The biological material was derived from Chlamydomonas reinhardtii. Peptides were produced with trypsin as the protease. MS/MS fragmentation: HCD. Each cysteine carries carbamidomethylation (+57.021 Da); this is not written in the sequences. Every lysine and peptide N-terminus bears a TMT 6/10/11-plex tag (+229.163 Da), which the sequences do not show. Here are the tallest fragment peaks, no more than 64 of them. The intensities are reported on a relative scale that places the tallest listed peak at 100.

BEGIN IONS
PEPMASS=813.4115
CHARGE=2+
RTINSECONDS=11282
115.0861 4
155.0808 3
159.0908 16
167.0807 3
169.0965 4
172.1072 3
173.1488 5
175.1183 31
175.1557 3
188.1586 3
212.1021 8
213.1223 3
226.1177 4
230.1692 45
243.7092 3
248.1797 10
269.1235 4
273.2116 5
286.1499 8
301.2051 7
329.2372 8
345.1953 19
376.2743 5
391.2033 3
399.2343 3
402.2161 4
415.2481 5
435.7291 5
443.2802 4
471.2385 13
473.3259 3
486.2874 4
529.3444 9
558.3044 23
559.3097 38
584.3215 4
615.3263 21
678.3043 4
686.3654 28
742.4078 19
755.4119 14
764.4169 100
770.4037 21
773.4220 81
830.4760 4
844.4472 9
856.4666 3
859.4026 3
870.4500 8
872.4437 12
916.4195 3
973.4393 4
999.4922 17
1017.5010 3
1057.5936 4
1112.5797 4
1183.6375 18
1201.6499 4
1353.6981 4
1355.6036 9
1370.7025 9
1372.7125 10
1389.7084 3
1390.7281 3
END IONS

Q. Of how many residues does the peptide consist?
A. Number of residues: 12.

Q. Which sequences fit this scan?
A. DGS[Phospho]INTAELLQR
Probability: 99%

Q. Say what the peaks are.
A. y1 +R = 175.1183, y4 +LLQ = 529.3444, y7 +TAE = 830.4760, y9 +IN = 1057.5936, b1 +D = 345.1953, b2 +G = 402.2161, y2-NH3 = 286.1499, y3-NH3 = 399.2343, y11-H3PO4 = 1183.6375, b3-H3PO4 = 471.2385, b4-H3PO4 = 584.3215, b7-H3PO4 = 870.4500, b8-H3PO4 = 999.4922, b9-H3PO4 = 1112.5797, precursor-H3PO4++ = 764.4169, whole tag = 230.1692

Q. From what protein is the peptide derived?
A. Guanylate cyclase domain-containing protein (CHLRE_01g030500v5, A0A2K3E6N8), residues 170 to 181.

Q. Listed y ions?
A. y1, y4, y7 and y9.